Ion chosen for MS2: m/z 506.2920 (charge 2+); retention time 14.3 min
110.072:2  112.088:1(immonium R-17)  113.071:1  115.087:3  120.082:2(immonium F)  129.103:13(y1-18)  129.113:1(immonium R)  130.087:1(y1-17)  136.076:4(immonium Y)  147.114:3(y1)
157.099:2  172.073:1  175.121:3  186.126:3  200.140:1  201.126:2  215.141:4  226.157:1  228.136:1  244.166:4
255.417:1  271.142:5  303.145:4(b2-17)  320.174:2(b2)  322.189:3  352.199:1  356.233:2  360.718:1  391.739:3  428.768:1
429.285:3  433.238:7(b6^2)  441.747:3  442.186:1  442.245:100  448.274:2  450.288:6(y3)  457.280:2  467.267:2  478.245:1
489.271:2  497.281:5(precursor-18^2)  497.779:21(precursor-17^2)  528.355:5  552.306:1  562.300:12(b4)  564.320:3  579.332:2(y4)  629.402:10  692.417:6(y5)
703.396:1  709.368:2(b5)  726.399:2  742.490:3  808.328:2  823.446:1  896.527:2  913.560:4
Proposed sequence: YRIEFRK (probable)
Elemental formula: C47H74N14O11; Calculated mass: 1010.5661 Da; Matched intensity: 32%; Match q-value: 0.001; Neutral mass: 1010.569 Da; Order taken from the database: Y1-R2

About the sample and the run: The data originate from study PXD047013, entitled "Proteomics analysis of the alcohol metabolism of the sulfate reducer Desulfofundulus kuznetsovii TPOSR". The specimen is from Desulfofundulus sp. TPOSR. Experimental condition: strain: TPOSR (DSM 110707); genome: GCF_011393055.1; material: cells; treatment: lactate (20 mM) as electron donor; time: mid-exponential phase. The protein sample was treated with trypsin for digestion. Fragmentation was carried out by HCD, with Orbitrap Exploris 480 as the instrument.